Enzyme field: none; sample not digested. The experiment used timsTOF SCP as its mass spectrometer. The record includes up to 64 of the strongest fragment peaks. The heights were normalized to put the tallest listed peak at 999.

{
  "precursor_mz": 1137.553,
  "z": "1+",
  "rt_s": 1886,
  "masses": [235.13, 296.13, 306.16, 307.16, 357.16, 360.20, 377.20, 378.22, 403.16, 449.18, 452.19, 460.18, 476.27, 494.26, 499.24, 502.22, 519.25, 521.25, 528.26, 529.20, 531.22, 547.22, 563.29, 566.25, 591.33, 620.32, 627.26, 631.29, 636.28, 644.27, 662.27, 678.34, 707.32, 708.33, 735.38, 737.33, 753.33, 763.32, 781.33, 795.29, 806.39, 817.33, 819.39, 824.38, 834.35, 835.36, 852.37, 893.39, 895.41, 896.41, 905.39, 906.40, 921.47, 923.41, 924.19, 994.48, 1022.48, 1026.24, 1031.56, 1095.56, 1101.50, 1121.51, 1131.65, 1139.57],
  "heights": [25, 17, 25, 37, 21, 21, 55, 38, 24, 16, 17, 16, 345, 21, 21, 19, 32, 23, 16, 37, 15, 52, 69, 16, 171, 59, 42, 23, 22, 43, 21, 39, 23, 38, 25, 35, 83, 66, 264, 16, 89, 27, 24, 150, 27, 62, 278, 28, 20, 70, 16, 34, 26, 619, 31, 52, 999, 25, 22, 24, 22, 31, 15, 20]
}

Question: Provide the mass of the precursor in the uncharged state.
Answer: From (m/z − 1.00728) × 1 we get 1136.546 Da.

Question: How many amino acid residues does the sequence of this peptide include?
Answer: 11 amino acid residues.

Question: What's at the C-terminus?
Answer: P (proline).

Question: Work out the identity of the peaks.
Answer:
494.26: y5
591.33: y6 +P
735.38: y8 +GS
921.47: y9 +W
403.16: b3 +SEW
460.18: b4 +G
547.22: b5 +S
644.27: b6 +P
781.33: b7 +H
852.37: b8 +A
923.41: b9 +A
1022.48: b10 +V
529.20: b5-H2O
763.32: b7-H2O
834.35: b8-H2O
905.39: b9-H2O
753.33: a7
824.38: a8
895.41: a9
994.48: a10
306.16: internal PHA
377.20: internal PHAA
476.27: internal PHAAV

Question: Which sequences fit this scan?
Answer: SEWGSPHAAVP
Conf.: almost certain, 99%

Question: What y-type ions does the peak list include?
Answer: y5, y6, y8 and y9.

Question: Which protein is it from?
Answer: Pancreatic polypeptide prohormone (PPY, P01298), residues 77 to 87.

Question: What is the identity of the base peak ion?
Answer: mz=1022.48; ion=b10; description=the first 10 residues (SEWGSPHAAV), charge 1+

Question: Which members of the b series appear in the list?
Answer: b3, b4, b5, b6, b7, b8, b9 and b10.